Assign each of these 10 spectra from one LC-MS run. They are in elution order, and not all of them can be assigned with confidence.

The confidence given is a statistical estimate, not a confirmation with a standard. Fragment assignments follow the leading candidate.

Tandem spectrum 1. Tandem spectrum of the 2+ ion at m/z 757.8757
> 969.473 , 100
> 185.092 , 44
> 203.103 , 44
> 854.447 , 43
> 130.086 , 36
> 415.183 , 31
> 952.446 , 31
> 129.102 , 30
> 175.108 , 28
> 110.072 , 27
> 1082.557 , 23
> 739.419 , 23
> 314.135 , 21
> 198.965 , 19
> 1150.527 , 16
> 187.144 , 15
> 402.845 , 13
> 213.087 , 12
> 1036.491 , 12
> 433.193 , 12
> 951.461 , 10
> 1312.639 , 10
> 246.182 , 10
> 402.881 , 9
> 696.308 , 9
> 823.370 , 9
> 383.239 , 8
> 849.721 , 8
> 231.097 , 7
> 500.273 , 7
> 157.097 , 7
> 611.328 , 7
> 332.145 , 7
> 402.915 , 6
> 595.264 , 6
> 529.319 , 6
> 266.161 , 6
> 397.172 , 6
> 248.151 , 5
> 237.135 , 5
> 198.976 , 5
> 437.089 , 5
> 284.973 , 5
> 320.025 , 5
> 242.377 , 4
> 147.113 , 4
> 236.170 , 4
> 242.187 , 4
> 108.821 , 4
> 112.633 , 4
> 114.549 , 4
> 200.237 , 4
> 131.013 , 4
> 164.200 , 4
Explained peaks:
147.11 y1
246.18 y2
383.24 y3
611.33 y5
739.42 y6
854.45 y7
969.47 y8
1082.56 y9
1312.64 y11
203.10 b2
332.15 b3
433.19 b4
129.10 y1-18
130.09 y1-17
951.46 y8-18
952.45 y8-17
185.09 b2-18
314.14 b3-18
415.18 b4-18
175.11 a2
213.09 int(TE-18)
231.10 int(TE)
237.14 int(HV)
110.07 immonium H
Top hit: TTETLN[+0.9840]DKNNHVK - almost certain, 99%

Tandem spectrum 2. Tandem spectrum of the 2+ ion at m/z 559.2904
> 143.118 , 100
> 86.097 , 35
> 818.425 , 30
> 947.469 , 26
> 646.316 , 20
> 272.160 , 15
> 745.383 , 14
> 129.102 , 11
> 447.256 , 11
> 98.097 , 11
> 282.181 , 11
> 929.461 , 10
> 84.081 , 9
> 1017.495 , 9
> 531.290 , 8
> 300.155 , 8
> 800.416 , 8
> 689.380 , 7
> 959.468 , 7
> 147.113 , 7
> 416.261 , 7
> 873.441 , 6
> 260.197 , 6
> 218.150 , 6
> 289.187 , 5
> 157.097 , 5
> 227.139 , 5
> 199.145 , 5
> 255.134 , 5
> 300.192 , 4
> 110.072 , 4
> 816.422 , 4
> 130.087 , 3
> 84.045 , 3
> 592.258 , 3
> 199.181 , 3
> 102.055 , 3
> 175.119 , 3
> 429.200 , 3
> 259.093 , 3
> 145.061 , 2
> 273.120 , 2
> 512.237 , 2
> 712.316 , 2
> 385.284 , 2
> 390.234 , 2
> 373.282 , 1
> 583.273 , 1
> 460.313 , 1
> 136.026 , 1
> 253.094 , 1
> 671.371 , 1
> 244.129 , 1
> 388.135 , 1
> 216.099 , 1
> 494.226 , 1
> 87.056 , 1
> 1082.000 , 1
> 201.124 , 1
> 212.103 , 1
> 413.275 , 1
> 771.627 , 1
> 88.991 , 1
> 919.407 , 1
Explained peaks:
175.12 y1
416.26 y3
531.29 y4
646.32 y5
745.38 y6
816.42 y7
873.44 y8
1017.50 y10
157.10 b2
244.13 b3
129.10 a2
216.10 int(SGA)
273.12 int(GSGA)
84.05 immonium Q-17
86.10 immonium L/I
Top hit: VGSGAVDDLQR at M+1 - almost certain, 99%

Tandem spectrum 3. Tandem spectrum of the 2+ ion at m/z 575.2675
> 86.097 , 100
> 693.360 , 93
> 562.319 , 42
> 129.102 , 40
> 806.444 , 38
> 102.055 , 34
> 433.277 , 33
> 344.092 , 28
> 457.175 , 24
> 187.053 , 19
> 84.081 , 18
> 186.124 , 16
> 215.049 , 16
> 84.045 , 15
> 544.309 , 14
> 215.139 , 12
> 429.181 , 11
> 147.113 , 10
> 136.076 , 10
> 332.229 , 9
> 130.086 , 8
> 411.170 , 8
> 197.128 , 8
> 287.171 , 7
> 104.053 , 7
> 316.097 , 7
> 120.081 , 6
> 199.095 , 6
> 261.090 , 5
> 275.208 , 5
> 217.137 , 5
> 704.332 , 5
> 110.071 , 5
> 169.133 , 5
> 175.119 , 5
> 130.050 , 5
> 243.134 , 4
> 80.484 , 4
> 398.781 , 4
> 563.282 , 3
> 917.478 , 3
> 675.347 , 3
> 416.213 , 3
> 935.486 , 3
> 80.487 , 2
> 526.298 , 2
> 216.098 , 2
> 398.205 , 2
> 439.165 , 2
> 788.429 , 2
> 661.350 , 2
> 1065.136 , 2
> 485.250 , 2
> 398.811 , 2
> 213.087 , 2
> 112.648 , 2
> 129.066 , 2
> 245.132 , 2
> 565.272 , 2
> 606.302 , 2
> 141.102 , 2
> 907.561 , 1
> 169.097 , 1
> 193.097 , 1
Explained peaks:
147.11 y1
275.21 y2
332.23 y3
433.28 y4
562.32 y5
693.36 y6
806.44 y7
935.49 y8
215.05 b2
344.09 b3
457.18 b4
129.10 y1-18
130.09 y1-17
544.31 y5-18
675.35 y6-18
788.43 y7-18
917.48 y8-18
439.17 b4-18
187.05 a2
316.10 a3
429.18 a4
186.12 int(GK)
215.14 int(EL-28)
217.14 int(LM-28)
243.13 int(EL)
245.13 int(LM)
261.09 int(ME)
287.17 int(TGK)
416.21 int(ETGK)
84.05 immonium E-18
84.08 immonium K-17
86.10 immonium L/I
102.06 immonium E
104.05 immonium M
Top hit: C[+39.9949]AELMETGKK - more likely than not, 75%

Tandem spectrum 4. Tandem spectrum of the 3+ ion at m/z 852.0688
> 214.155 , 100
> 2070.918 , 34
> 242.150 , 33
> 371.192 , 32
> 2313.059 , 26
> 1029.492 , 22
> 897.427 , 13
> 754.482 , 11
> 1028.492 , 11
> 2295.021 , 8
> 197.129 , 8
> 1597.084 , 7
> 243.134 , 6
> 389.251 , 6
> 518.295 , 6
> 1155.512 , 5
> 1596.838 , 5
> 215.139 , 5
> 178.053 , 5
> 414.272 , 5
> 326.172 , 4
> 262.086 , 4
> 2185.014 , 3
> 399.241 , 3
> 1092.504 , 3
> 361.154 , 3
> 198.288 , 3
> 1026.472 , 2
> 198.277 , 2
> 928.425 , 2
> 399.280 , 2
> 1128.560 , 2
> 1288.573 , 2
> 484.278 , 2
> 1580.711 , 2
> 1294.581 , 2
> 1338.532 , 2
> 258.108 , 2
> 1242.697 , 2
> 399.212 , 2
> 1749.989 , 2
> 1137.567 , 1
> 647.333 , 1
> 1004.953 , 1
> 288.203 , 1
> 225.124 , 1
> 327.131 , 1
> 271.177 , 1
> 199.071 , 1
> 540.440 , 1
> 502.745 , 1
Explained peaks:
288.20 y2
389.25 y3
518.30 y4
647.33 y5
897.43 y7
1026.47 y8
1155.51 y9
2070.92 y17
1092.50 y18^2+
2313.06 y19
242.15 b2
371.19 b3
484.28 b4
271.18 y2-17
1294.58 y10-17
1580.71 y13-17
2295.02 y19-18
214.16 a2
197.13 int(TI-18)
215.14 int(TI)
225.12 int(LE-18)
243.13 int(LE)
258.11 int(EQ)
Top hit: [+57.0215]-ALEISEQESAQREESYEETIR - more likely than not, 70%

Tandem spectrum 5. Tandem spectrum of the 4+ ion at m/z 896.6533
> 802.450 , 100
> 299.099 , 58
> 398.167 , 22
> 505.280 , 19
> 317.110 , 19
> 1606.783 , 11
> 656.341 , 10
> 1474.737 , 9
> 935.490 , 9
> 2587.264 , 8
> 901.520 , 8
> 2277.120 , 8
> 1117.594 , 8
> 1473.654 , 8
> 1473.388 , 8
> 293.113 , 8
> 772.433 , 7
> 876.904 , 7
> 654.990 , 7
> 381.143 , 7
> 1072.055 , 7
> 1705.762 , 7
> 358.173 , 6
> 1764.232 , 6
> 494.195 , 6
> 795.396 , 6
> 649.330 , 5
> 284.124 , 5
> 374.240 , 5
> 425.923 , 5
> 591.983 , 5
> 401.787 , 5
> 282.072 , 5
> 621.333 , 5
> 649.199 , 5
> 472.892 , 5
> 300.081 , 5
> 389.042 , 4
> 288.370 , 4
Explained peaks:
374.24 y3
505.28 y4
802.45 y7
901.52 y8
1117.59 y10
795.40 y15^2+
317.11 b3
299.10 b3-18
300.08 b3-17
398.17 b4-18
358.17 int(N[+0.9840]GGK)
656.34 int(PTVMNL)
Top hit: NDSVEGEDATTEESKESSVN[+0.9840]GGKDSEVPTVMNLK - about even, 60%

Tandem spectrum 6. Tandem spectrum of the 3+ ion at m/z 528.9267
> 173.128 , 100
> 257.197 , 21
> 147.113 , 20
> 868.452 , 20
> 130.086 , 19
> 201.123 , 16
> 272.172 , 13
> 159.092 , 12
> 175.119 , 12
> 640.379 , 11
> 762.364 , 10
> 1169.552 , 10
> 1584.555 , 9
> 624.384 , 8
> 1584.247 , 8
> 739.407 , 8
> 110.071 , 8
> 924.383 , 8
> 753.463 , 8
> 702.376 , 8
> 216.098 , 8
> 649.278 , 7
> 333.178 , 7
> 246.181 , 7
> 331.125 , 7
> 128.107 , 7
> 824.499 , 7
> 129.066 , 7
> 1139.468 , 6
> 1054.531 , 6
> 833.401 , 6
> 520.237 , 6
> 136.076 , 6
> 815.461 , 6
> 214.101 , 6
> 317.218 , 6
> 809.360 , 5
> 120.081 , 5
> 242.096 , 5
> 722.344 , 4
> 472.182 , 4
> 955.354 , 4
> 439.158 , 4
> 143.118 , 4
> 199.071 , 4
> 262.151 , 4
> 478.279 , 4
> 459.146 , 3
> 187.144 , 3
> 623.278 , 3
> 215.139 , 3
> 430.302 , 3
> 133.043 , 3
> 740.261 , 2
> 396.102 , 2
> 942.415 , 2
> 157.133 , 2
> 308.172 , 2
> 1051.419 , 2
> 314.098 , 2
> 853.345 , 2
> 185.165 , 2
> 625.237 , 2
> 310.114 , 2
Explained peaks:
147.11 y1
246.18 y2
317.22 y3
430.30 y4
624.38 y5
739.41 y6
868.45 y7
1054.53 y8
1169.55 y9
201.12 b2
130.09 y1-17
173.13 a2
187.14 int(LT-28)
215.14 int(LT)
216.10 int(TN)
308.17 int(H[+57.0215]L)
310.11 int(DH[+57.0215])
331.13 int(TND)
439.16 int(EDH[+57.0215])
478.28 int(H[+57.0215]LAV)
625.24 int(WEDH[+57.0215])
110.07 immonium H
159.09 immonium W
Top hit: SLTNDWEDH[+57.0215]LAVK - more likely than not, 75%

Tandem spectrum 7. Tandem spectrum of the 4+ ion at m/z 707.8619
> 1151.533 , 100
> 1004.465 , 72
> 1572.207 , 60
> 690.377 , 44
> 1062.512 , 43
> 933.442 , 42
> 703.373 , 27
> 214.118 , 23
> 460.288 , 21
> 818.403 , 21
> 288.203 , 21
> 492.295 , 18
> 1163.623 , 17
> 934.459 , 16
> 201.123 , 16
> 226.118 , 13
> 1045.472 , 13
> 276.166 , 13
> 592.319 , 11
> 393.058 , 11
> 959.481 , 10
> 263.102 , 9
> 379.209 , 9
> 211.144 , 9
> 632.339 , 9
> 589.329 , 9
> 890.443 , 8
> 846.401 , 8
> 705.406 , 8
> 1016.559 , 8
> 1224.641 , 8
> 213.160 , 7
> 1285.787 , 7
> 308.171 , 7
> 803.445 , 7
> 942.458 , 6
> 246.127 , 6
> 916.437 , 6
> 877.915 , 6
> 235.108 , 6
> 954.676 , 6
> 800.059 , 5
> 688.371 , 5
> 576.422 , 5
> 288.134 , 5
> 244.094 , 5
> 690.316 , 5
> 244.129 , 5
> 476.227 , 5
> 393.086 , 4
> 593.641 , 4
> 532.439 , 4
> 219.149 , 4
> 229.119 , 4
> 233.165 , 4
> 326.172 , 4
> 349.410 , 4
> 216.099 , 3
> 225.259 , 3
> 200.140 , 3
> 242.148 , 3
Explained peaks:
288.20 y2
632.34 y5
703.37 y6
818.40 y7
933.44 y8
1004.47 y9
1151.53 y10
1062.51 y19^2+
214.12 b2
592.32 b5
705.41 b6
1016.56 b9
1163.62 b10
688.37 b6-17
201.12 int(VT)
211.14 int(LP)
216.10 int(NT)
235.11 int(DF-28)
244.13 int(DK)
263.10 int(DF)
308.17 int(IH[+57.0215])
379.21 int(AIH[+57.0215])
492.30 int(AIH[+57.0215]L)
Top hit: NVAIH[+57.0215]LPVDFVTADKFADDANTEIR - more likely than not, 70%

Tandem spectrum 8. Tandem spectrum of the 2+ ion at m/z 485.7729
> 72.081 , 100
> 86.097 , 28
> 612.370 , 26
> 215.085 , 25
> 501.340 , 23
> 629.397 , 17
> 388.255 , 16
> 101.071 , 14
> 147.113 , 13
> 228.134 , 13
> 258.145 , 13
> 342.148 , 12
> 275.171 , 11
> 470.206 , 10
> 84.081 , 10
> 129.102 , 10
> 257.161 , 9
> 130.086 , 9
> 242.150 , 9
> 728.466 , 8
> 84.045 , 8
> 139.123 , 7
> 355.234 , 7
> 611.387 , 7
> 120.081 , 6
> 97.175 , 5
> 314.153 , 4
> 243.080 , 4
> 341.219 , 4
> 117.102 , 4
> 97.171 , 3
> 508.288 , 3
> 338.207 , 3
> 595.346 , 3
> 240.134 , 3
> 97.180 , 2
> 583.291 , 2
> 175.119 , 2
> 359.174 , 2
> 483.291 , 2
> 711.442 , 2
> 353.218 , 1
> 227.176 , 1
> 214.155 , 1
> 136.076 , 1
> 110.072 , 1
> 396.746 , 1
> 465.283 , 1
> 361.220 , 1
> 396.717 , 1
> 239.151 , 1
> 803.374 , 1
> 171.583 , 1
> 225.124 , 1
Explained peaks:
147.11 y1
275.17 y2
388.26 y3
501.34 y4
629.40 y5
728.47 y6
243.08 b2
342.15 b3
470.21 b4
583.29 b5
129.10 y1-18
130.09 y1-17
257.16 y2-18
258.15 y2-17
612.37 y5-17
711.44 y6-17
215.09 a2
314.15 a3
214.16 int(QL-28)
227.18 int(LL)
228.13 int(VQ)
242.15 int(QL)
341.22 int(VQL)
355.23 int(QLL)
483.29 int(QLLQ)
72.08 immonium V
84.05 immonium Q-17
84.08 immonium K-17
86.10 immonium L/I
101.07 immonium Q
Top hit: C[+39.9949]VVQLLQK - more likely than not, 75%

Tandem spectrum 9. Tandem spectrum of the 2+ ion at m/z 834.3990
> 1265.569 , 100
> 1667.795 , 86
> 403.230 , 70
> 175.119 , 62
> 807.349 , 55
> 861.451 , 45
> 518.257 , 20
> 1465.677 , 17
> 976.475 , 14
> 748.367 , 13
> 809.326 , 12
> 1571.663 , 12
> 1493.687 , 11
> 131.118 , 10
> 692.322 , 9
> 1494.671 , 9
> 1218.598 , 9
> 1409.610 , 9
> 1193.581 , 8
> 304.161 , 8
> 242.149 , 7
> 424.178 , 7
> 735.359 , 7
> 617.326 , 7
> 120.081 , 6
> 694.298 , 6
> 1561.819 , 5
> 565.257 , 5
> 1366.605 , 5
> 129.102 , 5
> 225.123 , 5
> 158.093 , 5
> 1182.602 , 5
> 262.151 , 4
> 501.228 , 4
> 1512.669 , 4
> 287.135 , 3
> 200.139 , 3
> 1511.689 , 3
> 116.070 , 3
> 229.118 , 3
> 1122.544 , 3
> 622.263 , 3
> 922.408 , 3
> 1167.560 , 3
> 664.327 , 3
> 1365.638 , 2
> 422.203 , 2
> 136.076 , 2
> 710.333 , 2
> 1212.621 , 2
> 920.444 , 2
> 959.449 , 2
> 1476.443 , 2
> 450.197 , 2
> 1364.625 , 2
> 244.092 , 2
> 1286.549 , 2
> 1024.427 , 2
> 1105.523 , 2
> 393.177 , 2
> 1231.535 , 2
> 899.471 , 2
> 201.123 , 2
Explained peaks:
175.12 y1
304.16 y2
403.23 y3
518.26 y4
617.33 y5
748.37 y6
861.45 y7
976.48 y8
1105.52 y9
1218.60 y10
242.15 b2
450.20 b4
692.32 b6
807.35 b7
920.44 b8
1265.57 b11
1364.63 b12
1493.69 b13
158.09 y1-17
287.14 y2-17
501.23 y4-17
959.45 y8-17
1409.61 y12-17
225.12 b2-17
422.20 a4
664.33 a6
1465.68 a13
1667.80 precursor
201.12 int(DL-28)
229.12 int(DL)
1365.64 b12 iso1
Top hit: LQGELEDLMVDVER with a sodium ion in place of a proton (+21.982 Da); the site is not settled - highly likely, 90%

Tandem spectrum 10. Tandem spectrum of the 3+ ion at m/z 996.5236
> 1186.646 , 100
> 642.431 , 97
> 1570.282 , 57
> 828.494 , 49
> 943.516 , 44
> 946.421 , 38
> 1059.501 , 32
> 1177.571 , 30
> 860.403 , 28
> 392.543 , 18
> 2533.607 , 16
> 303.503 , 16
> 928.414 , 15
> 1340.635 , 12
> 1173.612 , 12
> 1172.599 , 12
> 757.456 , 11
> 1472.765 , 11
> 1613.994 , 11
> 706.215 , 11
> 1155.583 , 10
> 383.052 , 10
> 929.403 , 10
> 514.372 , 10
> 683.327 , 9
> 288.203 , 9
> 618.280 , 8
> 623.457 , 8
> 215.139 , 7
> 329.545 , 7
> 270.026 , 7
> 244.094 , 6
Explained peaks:
288.20 y2
514.37 y4
642.43 y6
757.46 y7
828.49 y8
943.52 y9
1186.65 y12
1472.77 y15
244.09 b2
946.42 b8
1059.50 b9
1172.60 b10
928.41 b8-18
929.40 b8-17
1155.58 b10-17
215.14 int(LT)
1173.61 b10 iso1
Top hit: DQSHLTTYILTELGTQGSVDAN[+0.9840]GALLIR - highly likely, 90%

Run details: organism=Schistosoma mansoni. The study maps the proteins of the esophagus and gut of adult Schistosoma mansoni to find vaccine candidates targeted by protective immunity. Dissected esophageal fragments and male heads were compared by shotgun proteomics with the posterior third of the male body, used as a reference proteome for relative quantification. Conditions of this sample: material: esophageal fragment; time: adult, 45 days after mouse infection. Proteins were subjected to digestion with trypsin.